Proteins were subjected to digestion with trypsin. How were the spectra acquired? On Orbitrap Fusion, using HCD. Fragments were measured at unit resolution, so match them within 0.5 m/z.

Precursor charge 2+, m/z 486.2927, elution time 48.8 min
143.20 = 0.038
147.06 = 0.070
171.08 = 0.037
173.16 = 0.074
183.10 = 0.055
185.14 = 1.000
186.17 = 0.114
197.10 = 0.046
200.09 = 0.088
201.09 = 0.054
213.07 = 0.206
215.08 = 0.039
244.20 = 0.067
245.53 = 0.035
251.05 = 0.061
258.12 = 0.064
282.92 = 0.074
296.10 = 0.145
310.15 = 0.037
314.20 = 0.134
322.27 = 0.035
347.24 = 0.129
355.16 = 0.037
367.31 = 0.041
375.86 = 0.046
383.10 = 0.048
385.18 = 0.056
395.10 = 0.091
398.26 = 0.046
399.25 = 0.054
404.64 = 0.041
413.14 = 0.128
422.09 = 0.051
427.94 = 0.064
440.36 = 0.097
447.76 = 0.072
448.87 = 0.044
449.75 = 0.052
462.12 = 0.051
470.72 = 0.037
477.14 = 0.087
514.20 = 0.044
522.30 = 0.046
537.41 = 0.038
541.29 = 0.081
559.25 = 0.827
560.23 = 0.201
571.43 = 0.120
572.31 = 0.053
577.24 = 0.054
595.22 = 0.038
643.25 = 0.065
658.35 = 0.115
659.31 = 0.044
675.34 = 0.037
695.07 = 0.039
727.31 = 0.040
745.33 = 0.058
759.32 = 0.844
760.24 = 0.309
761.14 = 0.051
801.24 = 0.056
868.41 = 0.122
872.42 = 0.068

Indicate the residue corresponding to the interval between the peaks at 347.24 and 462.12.
The separation is 114.88, consistent with aspartate (D) at residue mass 115.03.

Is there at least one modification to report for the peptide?
No, nothing to report.

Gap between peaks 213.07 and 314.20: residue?
gap=101.13; residue=threonine (T); residue mass=101.05

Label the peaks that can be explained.
ion	m/z
y1+	147.06
y3+	347.24
y4+	462.12
y5+	559.25
y6+	658.35
y7+	759.32
y8+	872.42
b2+	213.07
b3+	314.20
b4+	413.14
y5-H2O+	541.29
b3-H2O+	296.10
a2+	185.14
a4+	385.18
parent-H2O++	477.14
y5+ 13C	560.23
y6+ 13C	659.31
y7+ 13C	760.24

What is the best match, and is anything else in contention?
#1 VITVPDTVK | 99%

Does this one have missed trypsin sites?
No missed sites.